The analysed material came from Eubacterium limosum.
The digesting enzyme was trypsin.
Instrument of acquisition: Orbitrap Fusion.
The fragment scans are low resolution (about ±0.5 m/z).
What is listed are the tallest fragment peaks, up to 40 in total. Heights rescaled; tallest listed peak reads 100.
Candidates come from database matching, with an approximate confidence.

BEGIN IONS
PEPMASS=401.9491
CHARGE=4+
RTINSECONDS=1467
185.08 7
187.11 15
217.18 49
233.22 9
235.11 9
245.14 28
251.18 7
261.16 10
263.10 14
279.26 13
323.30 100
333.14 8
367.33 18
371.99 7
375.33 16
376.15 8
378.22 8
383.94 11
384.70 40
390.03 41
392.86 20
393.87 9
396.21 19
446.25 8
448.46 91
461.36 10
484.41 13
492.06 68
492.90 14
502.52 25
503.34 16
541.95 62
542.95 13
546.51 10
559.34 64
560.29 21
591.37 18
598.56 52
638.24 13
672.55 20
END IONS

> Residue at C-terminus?
Lysine, written K.

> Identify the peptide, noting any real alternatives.
MMFLDAKPNAAHMK (prob. 99%)

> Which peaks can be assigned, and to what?
279.26 = y5^2+, 384.70 = y7^2+, 484.41 = y9^2+, 323.30 = y9^3+, 541.95 = y10^2+, 598.56 = y11^2+, 492.06 = y13^3+, 263.10 = b2, 638.24 = b5, 261.16 = y2-17, 245.14 = b2-18, 235.11 = a2, 448.46 = y12^3+ or y8^2+

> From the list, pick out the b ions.
b2 and b5.

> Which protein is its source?
NAD-dependent protein deacetylase (cobB, A0AAC9QY94), residues 73 to 86 (other genes whose proteins hold it: 1).